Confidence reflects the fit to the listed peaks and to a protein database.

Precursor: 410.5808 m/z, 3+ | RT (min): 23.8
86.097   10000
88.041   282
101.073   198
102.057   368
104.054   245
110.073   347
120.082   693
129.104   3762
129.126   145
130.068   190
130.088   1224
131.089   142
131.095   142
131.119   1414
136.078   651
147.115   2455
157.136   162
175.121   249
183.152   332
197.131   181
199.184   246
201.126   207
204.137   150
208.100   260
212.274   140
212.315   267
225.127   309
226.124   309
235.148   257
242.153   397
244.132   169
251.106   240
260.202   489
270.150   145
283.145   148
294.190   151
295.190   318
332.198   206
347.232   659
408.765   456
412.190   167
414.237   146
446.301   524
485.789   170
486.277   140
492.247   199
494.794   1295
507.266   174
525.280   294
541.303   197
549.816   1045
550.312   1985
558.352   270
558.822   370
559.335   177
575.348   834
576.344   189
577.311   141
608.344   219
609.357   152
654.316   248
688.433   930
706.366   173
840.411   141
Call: LQGDKLEVSLK
Match confidence: 99%
Theoretical neutral mass: 1228.7027 Da
Matched intensity: 74%
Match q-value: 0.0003
Organism: Homo sapiens
Measured neutral mass: 1228.721 Da
Peptide ends: one end was not made by the enzyme
Fragment ions:
86.097   10000 [imm L/I]
88.041   282 [imm D]
101.073   198 [imm Q]
102.057   368 [imm E]
104.054   245 [none]
110.073   347 [none]
120.082   693 [none]
129.104   3762 [y1-H2O]
129.126   145 [none]
130.068   190 [none]
130.088   1224 [y1-NH3]
131.089   142 [none]
131.095   142 [none]
131.119   1414 [none]
136.078   651 [none]
147.115   2455 [y1]
157.136   162 [none]
175.121   249 [none]
183.152   332 [none]
197.131   181 [none]
199.184   246 [none]
201.126   207 [internal-SL]
204.137   150 [none]
208.100   260 [none]
212.274   140 [none]
212.315   267 [none]
225.127   309 [b2-NH3]
226.124   309 [none]
235.148   257 [none]
242.153   397 [b2]
244.132   169 [internal-DK]
251.106   240 [none]
260.202   489 [y2]
270.150   145 [none]
283.145   148 [none]
294.190   151 [none]
295.190   318 [none]
332.198   206 [none]
347.232   659 [y3]
408.765   456 [y7^2]
412.190   167 [none]
414.237   146 [internal-GDKL]
446.301   524 [y4]
485.789   170 [y9-H2O^2]
486.277   140 [y9-NH3^2]
492.247   199 [none]
494.794   1295 [y9^2]
507.266   174 [none]
525.280   294 [b5-NH3]
541.303   197 [none]
549.816   1045 [y10-H2O^2]
550.312   1985 [y10-NH3^2]
558.352   270 [none]
558.822   370 [y10^2]
559.335   177 [none]
575.348   834 [y5]
576.344   189 [none]
577.311   141 [none]
608.344   219 [none]
609.357   152 [none]
654.316   248 [none]
688.433   930 [y6]
706.366   173 [none]
840.411   141 [none]

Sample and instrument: Sampled organism(s): Homo sapiens. The sample: strain: HK-2; material: cells; treatment: sodium oxalate. Protease used: trypsin. MS/MS on Q Exactive, fragmentation by HCD.